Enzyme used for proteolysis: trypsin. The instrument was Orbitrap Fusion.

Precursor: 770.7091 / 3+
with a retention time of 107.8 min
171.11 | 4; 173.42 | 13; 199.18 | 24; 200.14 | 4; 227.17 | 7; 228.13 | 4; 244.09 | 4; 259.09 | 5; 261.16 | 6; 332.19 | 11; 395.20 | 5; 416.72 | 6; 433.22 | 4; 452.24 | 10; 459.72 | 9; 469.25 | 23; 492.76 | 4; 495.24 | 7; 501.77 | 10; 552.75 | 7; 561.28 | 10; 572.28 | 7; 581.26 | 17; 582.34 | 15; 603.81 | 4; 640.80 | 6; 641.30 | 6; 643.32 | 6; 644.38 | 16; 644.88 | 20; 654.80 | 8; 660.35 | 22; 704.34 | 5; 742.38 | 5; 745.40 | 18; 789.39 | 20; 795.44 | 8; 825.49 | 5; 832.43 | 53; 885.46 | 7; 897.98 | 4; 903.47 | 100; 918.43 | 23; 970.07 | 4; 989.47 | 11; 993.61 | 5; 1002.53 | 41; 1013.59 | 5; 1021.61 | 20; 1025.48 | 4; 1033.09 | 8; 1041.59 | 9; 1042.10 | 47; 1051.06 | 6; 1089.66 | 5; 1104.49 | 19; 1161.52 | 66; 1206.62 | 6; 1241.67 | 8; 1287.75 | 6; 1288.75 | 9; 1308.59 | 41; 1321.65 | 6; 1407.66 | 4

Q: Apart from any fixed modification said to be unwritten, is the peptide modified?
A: Yes: deamidation on N9.

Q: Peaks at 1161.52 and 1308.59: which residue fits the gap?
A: Measured gap 147.07 versus residue mass 147.07: a match to phenylalanine (F).

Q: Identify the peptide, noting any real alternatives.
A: RFEQVEEAN[Deamidated]GFVASYIHAGGK
Confidence: near certain

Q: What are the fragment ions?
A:
171.11: internal VA
200.14: internal QV-CO
228.13: internal QV
244.09: internal AN[Deamidated]G
259.09: internal EE
261.16: y3
332.19: y4
395.20: b6++
416.72: y8++
433.22: b3
452.24: y9++
459.72: b7++
469.25: y5
492.76: y10-H2O++
495.24: b8++
501.77: y10++
552.75: b9++
561.28: b4
581.26: b10++
582.34: y6
603.81: y12++
643.32: b5-NH3
654.80: b11++
660.35: b5
745.40: y7
789.39: b6
832.43: y8
885.46: y9-H2O
903.47: y9
918.43: b7
989.47: b8
1002.53: y10
1025.48: b18++
1104.49: b9
1161.52: b10
1206.62: y12
1308.59: b11
1321.65: y13
1407.66: b12

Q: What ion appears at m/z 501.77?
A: The peak at m/z 501.77 is assigned to y10++, which represents the last 10 residues (VASYIHAGGK), charge 2+.

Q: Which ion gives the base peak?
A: Identity of m/z 903.47: y9 - the last 9 residues (ASYIHAGGK), charge 1+.